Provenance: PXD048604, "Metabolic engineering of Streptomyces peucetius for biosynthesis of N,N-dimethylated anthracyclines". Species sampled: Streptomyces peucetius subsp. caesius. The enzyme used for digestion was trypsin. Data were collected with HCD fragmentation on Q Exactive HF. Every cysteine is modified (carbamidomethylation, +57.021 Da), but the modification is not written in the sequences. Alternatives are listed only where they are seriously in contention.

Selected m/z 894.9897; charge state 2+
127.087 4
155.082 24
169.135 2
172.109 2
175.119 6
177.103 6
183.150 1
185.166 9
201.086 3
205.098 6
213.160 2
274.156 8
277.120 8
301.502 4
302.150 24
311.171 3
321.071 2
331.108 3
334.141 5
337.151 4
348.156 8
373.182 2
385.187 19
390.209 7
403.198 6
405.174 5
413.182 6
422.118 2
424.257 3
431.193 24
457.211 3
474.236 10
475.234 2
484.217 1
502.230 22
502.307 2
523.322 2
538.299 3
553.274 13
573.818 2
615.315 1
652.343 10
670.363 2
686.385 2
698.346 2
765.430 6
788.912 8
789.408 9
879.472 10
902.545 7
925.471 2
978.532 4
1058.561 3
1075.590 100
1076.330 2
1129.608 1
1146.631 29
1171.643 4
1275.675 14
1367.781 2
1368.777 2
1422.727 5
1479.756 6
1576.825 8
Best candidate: LVPGFEAPVNLVYSQR
Assignment confidence: 99%
Other candidates: nothing close
Mods: none
Elemental formula: C83H129N21O23
Theoretical neutral mass: 1787.9570 Da
Precursor error: +4.4 ppm
Matched intensity: 79%
Cleavages seen: 13 of 15
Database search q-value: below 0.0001
Protein: Glutamine synthetase (glnA, A0ABY6I4A8)
Protein's organism: Streptomyces peucetius
Measured neutral mass: 1787.965 Da
Stretches of unproven order: L1-V2, S14-Q15
Assigned peaks: 127.087 = PG-CO internal, 155.082 = PG internal, 175.119 = y1, 177.103 = GF-CO internal, 185.166 = a2, 201.086 = EA internal, 205.098 = GF internal, 213.160 = b2, 277.120 = FE internal, 302.150 = PGF internal, 311.171 = PVN internal, 334.141 = GFE internal, 348.156 = FEA internal, 373.182 = y3-NH3, 390.209 = y3, 424.257 = PVNL internal, 431.193 = PGFE internal, 502.230 = PGFEA internal, 523.322 = PVNLV internal, 538.299 = y9 2+, 553.274 = y4, 573.818 = y10 2+, 652.343 = y5, 686.385 = PVNLVY internal, 765.430 = y6, 788.912 = y14 2+, 789.408 = y14 2+ 13C, 879.472 = y7, 978.532 = y8, 1058.561 = y9-NH3, 1075.590 = y9, 1129.608 = y10-NH3, 1146.631 = y10, 1275.675 = y11, 1422.727 = y12, 1479.756 = y13, 1576.825 = y14